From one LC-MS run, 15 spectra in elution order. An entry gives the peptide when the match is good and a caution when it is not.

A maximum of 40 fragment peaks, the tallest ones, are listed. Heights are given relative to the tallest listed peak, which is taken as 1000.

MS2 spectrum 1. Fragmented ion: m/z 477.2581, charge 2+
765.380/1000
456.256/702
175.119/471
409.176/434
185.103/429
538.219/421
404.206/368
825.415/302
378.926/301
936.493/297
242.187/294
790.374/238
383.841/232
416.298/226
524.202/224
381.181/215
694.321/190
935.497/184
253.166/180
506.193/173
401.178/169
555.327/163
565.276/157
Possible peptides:
  LDRERLK plus an aluminium ion in place of three protons (+23.958 Da), site not determined - probable
Fragment annotation: 416.298 = y3, 409.176 = b3, 538.219 = b4, 694.321 = b5, 404.206 = b6++, 242.187 = y2-H2O, 790.374 = b6-NH3, 381.181 = a3

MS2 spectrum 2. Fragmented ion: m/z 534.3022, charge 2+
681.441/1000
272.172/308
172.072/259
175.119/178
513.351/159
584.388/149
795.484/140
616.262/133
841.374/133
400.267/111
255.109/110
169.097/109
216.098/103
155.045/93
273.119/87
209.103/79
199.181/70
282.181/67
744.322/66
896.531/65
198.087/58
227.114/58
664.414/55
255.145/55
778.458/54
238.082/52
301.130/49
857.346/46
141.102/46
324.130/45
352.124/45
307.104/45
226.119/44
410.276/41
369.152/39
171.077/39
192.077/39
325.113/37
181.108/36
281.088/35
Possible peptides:
  GNTNIKGHVK - likely
Fragment annotation: 681.441 = y6, 795.484 = y7, 896.531 = y8, 172.072 = b2, 273.119 = b3, 664.414 = y6-NH3, 778.458 = y7-NH3, 155.045 = b2-NH3, 255.109 = b3-H2O, 369.152 = b4-H2O, 198.087 = internal NT-H2O, 216.098 = internal NT

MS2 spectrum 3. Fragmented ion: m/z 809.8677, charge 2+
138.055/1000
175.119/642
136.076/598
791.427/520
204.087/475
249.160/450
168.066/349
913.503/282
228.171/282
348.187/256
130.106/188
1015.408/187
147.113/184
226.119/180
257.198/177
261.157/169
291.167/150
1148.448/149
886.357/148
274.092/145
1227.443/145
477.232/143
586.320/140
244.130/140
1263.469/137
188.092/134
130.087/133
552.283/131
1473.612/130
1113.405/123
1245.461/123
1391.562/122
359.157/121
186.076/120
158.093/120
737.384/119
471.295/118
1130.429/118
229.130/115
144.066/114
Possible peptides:
  VKKDDEEFIESNK + a calcium ion in place of two protons (+37.947 Da) (site open) - probable
Fragment annotation: 147.113 = y1, 261.157 = y2, 348.187 = y3, 477.232 = y4, 737.384 = y6, 1148.448 = y9, 1263.469 = y10, 1391.562 = y11, 228.171 = b2, 471.295 = b4, 586.320 = b5, 130.087 = y1-NH3, 244.130 = y2-NH3, 1015.408 = y8-H2O, 1130.429 = y9-H2O, 1245.461 = y10-H2O, 359.157 = internal KDD

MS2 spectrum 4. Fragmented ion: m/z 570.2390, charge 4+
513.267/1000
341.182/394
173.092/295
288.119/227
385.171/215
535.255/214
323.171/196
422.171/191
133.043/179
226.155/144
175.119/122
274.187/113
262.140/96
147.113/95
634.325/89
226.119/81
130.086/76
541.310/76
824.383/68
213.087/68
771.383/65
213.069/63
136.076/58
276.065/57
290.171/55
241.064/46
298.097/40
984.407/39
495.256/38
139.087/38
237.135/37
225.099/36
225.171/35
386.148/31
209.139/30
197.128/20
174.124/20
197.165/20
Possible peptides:
  C(+57.02)PQNC(+57.02)HC(+57.02)HGDLQHVIC(+57.02)DK - probable
Bonds covered: 7 of 17
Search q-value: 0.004
Fragment annotation: 147.113 = y1, 262.140 = y2, 422.171 = y3, 535.255 = y4, 634.325 = y5, 771.383 = y6, 386.148 = b3, 130.086 = y1-NH3, 133.043 = a1

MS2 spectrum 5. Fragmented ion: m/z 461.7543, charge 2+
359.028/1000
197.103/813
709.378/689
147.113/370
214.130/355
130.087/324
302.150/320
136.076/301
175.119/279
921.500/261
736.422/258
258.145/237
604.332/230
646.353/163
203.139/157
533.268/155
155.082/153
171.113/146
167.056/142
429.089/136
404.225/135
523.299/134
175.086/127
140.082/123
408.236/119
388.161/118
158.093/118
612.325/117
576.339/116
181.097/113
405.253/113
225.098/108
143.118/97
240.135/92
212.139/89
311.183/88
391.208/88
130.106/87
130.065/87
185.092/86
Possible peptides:
  GRPGPRPW - unlikely
Fragment annotation: 302.150 = y2, 612.325 = y5, 709.378 = y6, 214.130 = b2, 311.183 = b3, 197.103 = b2-NH3, 604.332 = b6-NH3, 408.236 = internal RPGP

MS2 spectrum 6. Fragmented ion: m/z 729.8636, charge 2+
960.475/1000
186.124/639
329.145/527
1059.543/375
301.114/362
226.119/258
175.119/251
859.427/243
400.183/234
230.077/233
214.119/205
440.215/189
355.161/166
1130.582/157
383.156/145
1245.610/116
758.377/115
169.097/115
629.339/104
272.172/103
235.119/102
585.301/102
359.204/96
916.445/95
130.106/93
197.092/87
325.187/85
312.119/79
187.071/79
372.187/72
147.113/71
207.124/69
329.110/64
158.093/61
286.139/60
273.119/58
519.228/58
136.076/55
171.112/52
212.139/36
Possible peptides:
  VNDAVTTDGVQT(-18.01)TR - possible
  VNDAVTTDGVQTT(-18.01)R - possible
  VNDAVTTD(-18.01)GVQTTR - unlikely
Fragment annotation, assuming the first: 175.119 = y1, 359.204 = y3, 758.377 = y7, 859.427 = y8, 960.475 = y9, 1059.543 = y10, 1130.582 = y11, 1245.610 = y12, 214.119 = b2, 329.145 = b3, 400.183 = b4, 158.093 = y1-NH3, 197.092 = b2-NH3, 312.119 = b3-NH3, 383.156 = b4-NH3, 186.124 = a2, 372.187 = a4, 171.112 = internal AV, 187.071 = internal DA, 230.077 = internal ND, 286.139 = internal DAV, 301.114 = internal NDA

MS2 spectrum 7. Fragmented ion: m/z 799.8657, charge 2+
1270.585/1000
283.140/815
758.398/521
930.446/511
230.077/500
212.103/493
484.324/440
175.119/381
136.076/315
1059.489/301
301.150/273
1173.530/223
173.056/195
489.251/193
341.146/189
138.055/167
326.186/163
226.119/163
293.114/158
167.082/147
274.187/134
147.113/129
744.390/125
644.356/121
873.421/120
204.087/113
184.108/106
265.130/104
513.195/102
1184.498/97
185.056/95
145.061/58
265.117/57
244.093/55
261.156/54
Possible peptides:
  GDGVPNEGDNC(+57.02)PLVR - confident
Bonds covered: 12 of 14
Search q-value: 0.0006
Fragment annotation: 175.119 = y1, 274.187 = y2, 484.324 = y4, 644.356 = y5, 758.398 = y6, 873.421 = y7, 930.446 = y8, 1059.489 = y9, 1173.530 = y10, 1270.585 = y11, 173.056 = b2, 230.077 = b3, 145.061 = a2, 184.108 = internal PN-CO, 212.103 = internal PN, 244.093 = internal NE, 341.146 = internal PNE, 513.195 = internal PNEGD

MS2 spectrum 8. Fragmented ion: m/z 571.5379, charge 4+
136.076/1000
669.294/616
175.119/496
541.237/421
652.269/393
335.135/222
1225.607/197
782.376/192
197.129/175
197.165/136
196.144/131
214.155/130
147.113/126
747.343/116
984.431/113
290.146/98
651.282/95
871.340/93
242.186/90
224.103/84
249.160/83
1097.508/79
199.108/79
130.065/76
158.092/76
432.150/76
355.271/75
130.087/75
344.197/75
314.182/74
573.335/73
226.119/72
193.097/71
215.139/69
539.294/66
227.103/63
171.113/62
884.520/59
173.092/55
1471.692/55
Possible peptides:
  KLISVDTEHSDIYLQN(-17.03)GPDR - unlikely
Fragment annotation: 175.119 = y1, 290.146 = y2, 541.237 = y5, 669.294 = y6, 782.376 = y7, 242.186 = b2, 355.271 = b3, 1225.607 = b11, 158.092 = y1-NH3, 651.282 = y6-H2O, 652.269 = y6-NH3, 136.076 = imm(Y)

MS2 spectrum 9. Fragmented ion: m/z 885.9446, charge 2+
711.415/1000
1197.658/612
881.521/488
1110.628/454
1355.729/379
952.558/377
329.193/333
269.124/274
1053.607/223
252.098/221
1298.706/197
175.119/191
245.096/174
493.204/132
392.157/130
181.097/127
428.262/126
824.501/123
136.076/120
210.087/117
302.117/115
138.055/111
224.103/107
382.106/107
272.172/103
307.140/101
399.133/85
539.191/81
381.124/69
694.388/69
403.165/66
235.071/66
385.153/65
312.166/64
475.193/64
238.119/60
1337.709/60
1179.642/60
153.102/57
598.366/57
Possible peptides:
  NGPMGTSGMAGLPGLVGPR isolated at M+2 - possible
  N(+0.98)GPMGTSGMAGLPGLVGPR isolated at M+1 - unlikely
Fragment annotation, assuming the first: 175.119 = y1, 272.172 = y2, 329.193 = y3, 428.262 = y4, 598.366 = y6, 269.124 = b3, 312.166 = y3-NH3, 252.098 = b3-NH3

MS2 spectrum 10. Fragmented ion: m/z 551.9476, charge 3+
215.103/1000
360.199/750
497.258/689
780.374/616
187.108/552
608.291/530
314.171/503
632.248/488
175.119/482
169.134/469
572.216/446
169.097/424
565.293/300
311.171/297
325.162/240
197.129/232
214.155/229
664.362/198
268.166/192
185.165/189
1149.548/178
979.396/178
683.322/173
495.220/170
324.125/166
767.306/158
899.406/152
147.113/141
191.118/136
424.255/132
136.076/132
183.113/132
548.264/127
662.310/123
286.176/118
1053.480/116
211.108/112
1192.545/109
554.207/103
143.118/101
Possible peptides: no confident match

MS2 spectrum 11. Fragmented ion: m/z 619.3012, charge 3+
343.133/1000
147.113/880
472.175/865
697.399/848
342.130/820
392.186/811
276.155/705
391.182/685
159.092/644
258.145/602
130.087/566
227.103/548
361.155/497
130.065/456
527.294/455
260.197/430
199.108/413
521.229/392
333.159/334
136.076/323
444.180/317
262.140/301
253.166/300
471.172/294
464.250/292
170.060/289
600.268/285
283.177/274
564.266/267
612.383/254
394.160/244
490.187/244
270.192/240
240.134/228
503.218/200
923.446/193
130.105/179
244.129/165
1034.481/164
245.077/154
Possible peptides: not identified

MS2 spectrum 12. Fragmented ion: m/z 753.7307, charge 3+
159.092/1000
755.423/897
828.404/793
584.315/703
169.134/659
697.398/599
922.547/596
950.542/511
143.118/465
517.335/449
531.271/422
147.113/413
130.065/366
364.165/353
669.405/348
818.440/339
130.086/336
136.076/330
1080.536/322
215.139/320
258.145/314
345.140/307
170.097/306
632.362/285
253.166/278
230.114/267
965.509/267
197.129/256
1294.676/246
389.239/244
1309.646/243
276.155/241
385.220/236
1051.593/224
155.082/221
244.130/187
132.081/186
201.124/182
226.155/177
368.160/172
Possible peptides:
  LRE(+57.02)QLGPVTQDFWDKLEK - unlikely
  (+57.02)-LREQLGPVTQDFWDKLEK - unlikely
Fragment annotation, assuming the first: 147.113 = y1, 276.155 = y2, 389.239 = y3, 517.335 = y4, 632.362 = y5, 818.440 = y6, 965.509 = y7, 1080.536 = y8, 1309.646 = y10, 584.315 = b4, 697.398 = b5, 950.542 = b8, 1051.593 = b9, 1294.676 = b11, 130.086 = y1-NH3, 258.145 = y2-H2O, 253.166 = b2-NH3, 669.405 = a5, 922.547 = a8, 155.082 = internal GP, 169.134 = internal PV-CO, 197.129 = internal PV, 201.124 = internal VT, 230.114 = internal TQ, 244.130 = internal DK, 345.140 = internal TQD, 159.092 = imm(W)

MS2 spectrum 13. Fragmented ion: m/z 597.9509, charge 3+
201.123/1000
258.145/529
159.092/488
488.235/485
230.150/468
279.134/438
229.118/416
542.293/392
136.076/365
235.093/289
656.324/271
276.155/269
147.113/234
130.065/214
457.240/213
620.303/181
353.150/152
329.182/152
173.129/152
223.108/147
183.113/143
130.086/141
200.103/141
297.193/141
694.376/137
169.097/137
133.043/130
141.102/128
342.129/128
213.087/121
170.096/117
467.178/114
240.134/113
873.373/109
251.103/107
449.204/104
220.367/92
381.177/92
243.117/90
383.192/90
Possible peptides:
  (+57.02)-SIAQYWLGC(+57.02)PAPDEK - likely
Fragment annotation: 147.113 = y1, 276.155 = y2, 488.235 = y4, 656.324 = y6, 873.373 = y8, 258.145 = b2, 329.182 = b3, 457.240 = b4, 620.303 = b5, 130.086 = y1-NH3, 240.134 = b2-H2O, 230.150 = a2, 141.102 = internal PA-CO, 169.097 = internal PA, 200.103 = internal AQ, 213.087 = internal PD, 342.129 = internal PDE, 381.177 = internal PAPD, 133.043 = imm(C(cam)), 136.076 = imm(Y), 159.092 = imm(W)

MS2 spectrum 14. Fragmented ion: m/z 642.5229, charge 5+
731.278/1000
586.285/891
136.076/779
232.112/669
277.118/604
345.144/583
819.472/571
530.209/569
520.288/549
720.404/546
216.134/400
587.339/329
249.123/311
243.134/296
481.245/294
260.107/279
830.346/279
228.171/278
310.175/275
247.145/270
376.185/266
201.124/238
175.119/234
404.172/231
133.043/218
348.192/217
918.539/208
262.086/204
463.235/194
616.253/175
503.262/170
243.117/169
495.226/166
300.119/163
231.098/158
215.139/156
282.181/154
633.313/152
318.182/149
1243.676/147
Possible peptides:
  SC(+57.02)RPN(+0.98)DVTC(+57.02)VLDPVHTISHTVVSLPTFR - probable
Bonds covered: 10 of 27
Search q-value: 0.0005
Fragment annotation: 175.119 = y1, 520.288 = y4, 720.404 = y6, 819.472 = y7, 918.539 = y8, 1243.676 = y11, 404.172 = b3, 616.253 = b5, 731.278 = b6, 830.346 = b7, 503.262 = y4-NH3, 300.119 = b5-NH3++, 133.043 = imm(C(cam))

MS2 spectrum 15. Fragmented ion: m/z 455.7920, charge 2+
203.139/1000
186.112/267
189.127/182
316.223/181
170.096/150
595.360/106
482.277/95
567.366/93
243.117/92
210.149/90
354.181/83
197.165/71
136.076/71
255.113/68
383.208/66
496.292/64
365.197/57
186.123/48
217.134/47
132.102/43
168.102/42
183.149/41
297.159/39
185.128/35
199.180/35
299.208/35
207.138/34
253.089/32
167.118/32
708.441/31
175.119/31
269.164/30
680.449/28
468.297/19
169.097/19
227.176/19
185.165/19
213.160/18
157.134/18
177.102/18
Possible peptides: no confident match

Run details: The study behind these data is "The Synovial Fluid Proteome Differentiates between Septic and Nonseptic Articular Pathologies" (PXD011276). The sample comes from Equus caballus. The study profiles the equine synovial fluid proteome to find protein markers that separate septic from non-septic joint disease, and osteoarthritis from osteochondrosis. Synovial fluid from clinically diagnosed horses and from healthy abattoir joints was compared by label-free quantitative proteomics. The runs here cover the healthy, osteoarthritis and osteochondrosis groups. Sample details: material: synovial fluid; health: osteochondrosis; extract: ProteoMiner low-abundance protein enrichment, on-bead tryptic digest. The enzyme used for digestion was trypsin. The instrument used was Q Exactive.